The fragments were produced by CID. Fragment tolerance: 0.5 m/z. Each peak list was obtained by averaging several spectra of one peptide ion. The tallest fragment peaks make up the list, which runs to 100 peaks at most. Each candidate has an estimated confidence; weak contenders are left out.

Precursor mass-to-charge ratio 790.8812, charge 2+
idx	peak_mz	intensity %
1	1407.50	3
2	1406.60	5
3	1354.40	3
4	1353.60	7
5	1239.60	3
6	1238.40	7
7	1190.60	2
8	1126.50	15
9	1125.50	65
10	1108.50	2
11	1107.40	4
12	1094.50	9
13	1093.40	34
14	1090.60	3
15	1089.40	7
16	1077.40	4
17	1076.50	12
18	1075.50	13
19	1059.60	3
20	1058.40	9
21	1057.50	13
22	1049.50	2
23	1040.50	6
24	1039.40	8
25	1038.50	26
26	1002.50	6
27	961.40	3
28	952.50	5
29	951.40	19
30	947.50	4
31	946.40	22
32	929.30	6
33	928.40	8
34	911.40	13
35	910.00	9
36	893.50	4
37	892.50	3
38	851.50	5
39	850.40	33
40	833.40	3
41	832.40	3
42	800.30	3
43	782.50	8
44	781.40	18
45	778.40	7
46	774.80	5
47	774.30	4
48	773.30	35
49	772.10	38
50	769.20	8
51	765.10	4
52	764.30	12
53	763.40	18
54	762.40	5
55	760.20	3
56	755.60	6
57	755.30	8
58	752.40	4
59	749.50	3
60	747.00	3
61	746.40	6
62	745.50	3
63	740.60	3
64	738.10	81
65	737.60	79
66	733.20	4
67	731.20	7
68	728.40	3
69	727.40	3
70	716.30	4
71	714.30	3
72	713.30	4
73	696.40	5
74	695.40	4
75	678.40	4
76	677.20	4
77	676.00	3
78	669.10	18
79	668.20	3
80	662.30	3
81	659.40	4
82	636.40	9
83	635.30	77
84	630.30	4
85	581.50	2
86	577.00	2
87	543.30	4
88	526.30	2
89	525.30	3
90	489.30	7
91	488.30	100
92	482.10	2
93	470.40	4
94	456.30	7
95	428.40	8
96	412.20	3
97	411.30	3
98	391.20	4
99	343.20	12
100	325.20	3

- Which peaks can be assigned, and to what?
  325.20 → b3-H2O
343.20 → b3
391.20 → y3
456.30 → b4
488.30 → y4
489.30 → y4 isotope
525.30 → b5-H2O
543.30 → b5
630.30 → b6
635.30 → y5
636.40 → y5 isotope
713.30 → b7-H2O
746.40 → y6-NH3
763.40 → y6
800.30 → b8-H2O
832.40 → y7-H2O
850.40 → y7
851.50 → y7 isotope
928.40 → b9-H2O
929.30 → b9-H2O isotope
946.40 → b9
947.50 → b9 isotope
951.40 → y8
952.50 → y8 isotope
1038.50 → y9
1039.40 → y9 isotope
1075.50 → b10-H2O
1093.40 → b10
1094.50 → b10 isotope
1107.40 → y10-H2O
1125.50 → y10
1126.50 → y10 isotope
1190.60 → b11
1353.60 → y12
1354.40 → y12 isotope
1406.60 → b13
1407.50 → b13 isotope

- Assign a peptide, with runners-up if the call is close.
  LNDISSTSQFPSER [almost certain]

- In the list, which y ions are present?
  y3, y4, y5, y6, y7, y8, y9, y10 and y12.

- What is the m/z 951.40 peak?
  The peak at m/z 951.40 is assigned to y8, which represents the last 8 residues (TSQFPSER), charge 1+.